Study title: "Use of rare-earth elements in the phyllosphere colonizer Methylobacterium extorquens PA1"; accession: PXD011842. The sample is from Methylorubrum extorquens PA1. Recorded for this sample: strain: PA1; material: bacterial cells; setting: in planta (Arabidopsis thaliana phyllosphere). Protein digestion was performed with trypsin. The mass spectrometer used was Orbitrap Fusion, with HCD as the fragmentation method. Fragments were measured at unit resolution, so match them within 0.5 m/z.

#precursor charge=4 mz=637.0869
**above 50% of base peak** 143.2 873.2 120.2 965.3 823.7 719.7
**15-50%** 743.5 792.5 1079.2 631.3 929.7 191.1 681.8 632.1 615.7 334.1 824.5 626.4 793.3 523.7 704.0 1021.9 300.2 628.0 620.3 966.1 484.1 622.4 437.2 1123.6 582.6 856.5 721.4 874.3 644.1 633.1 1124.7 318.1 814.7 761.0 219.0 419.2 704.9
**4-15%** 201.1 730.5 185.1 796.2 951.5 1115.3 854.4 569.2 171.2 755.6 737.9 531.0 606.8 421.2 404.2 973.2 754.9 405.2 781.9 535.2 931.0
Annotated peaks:
m/z 120.2: Imm-F
m/z 143.2: a2
m/z 171.2: b2
m/z 300.2: b3-H2O
m/z 318.1: b3
m/z 419.2: y3-H2O
m/z 437.2: y3
m/z 582.6: y15^3+
m/z 626.4: y11^2+
m/z 681.8: y18^3+
m/z 719.7: y12^2+
m/z 721.4: y6
m/z 743.5: y20^3+
m/z 754.9: y13^2+
m/z 792.5: y21^3+
m/z 823.7: y14^2+
m/z 873.2: y15^2+
m/z 929.7: y16^2+
m/z 951.5: y8
m/z 965.3: y17^2+
m/z 1021.9: y18^2+
m/z 1079.2: y19^2+
m/z 1123.6: y10
m/z 1124.7: y10 isotope
Sequence: GLFADLAIVHAWKGDTEGNLVYR, probability 99%
Modifications: none | Calculated mass: 2544.3125 Da | Precursor error: +2.3 ppm | Explained intensity: 57% | Observed mass: 2544.318 Da